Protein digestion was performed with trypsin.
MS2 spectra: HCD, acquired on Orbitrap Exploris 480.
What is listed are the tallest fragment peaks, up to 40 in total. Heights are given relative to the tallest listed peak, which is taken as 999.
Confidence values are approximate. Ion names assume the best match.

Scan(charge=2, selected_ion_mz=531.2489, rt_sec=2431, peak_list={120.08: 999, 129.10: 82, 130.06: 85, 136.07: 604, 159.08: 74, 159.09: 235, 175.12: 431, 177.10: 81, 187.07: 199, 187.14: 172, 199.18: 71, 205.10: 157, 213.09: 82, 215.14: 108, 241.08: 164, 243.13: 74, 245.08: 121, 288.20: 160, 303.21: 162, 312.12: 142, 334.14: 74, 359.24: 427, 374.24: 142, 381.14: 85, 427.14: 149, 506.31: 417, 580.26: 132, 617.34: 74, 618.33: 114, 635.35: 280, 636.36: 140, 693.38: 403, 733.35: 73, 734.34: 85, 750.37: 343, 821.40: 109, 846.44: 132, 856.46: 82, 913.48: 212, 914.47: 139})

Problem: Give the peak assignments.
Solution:
175.12	y1 +R
288.20	y2 +L
359.24	y3 +A
506.31	y4 +F
635.35	y5 +E
750.37	y6 +D
821.40	y7 +A
241.08	b2 +(-17.03)-QE
312.12	b3 +A
427.14	b4 +D
617.34	y5-H2O
733.35	y6-NH3
213.09	a2
159.08	AD-CO internal
187.07	AD internal
245.08	DE internal
120.08	imm. F

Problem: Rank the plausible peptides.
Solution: (-17.03)-QEADEFALR
ID confidence: confident, 99%